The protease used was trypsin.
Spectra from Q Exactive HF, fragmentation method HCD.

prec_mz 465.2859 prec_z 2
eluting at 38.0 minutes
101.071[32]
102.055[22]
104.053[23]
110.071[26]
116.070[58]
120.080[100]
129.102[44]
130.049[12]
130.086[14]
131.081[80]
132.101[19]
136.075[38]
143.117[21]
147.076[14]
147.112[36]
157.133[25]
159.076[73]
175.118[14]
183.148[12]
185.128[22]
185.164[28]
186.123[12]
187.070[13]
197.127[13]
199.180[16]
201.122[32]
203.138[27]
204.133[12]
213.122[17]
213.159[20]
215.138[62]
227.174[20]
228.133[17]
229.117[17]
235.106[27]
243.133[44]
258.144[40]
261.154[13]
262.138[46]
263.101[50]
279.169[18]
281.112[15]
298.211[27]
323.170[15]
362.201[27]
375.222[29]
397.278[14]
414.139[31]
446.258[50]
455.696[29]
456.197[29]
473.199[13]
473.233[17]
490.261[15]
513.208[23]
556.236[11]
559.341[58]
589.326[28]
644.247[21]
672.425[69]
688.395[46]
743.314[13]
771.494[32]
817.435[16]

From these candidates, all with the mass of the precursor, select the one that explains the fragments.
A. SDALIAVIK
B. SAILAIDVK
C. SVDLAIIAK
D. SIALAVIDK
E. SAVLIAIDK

E, namely SAVLIAIDK.

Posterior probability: 99%
What each peak is:
131.081 a(2)
159.076 b(2)
672.425 y(6)
559.341 y(5)
446.258 y(4)
262.138 y(2)
129.102 y(1)-H2O
258.144 b(3)
147.112 y(1)
771.494 y(7)
375.222 y(3)
298.211 int LIA
397.278 int AVLI
130.086 y(1)-NH3